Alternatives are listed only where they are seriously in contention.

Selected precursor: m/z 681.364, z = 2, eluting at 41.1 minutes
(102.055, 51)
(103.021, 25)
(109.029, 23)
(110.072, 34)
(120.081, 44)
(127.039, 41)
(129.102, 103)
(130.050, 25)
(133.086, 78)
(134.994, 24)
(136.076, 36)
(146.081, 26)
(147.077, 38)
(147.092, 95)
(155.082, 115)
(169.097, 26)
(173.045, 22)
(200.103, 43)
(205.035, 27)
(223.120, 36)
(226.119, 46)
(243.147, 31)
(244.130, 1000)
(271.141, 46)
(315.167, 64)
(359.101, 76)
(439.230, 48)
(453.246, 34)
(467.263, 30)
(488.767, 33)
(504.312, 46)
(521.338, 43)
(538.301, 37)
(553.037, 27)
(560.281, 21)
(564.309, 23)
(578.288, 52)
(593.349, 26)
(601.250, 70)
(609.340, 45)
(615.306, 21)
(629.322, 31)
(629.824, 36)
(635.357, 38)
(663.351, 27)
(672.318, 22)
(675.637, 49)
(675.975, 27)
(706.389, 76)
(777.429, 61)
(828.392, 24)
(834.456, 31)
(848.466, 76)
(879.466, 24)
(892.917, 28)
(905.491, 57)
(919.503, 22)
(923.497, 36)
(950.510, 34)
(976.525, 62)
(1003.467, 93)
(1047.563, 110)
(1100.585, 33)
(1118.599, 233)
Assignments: {"y(2) +GA": 147.077, "y(3) +P": 244.130, "y(4) +A": 315.167, "y(12)": 923.497, "b(3) +AGA": 200.103, "b(4) +A": 271.141, "b(6) +PA": 439.230, "b(9) +PGL": 706.389, "b(11) +GA": 834.456, "b(12) +A": 905.491, "b(13) +A": 976.525, "b(14) +A": 1047.563, "b(15) +A": 1118.599, "y(3)-H2O": 226.119, "b(15)-H2O": 1100.585, "a(4)": 243.147, "int PG": 155.082, "int AP": 169.097, "int PGLGAA": 467.263}
Possible identities: {"AGAAPAPGLGAAAAAPGA": 0.99}
Modifications: none
Monoisotopic mass: 1360.7099 Da
Explained intensity: 54%
Backbone bonds with an ion: 10 of 17
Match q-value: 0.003
Protein match: Beta-1,3-N-acetylglucosaminyltransferase lunatic fringe (LFNG, Q8NES3)
Observed mass: 1360.713 Da

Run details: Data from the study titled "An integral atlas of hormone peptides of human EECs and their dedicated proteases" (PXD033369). The sample was prepared from Homo sapiens. The sample: genotype: wild type. Enzyme: none (no digestion step). Spectra were acquired on Orbitrap Exploris 480.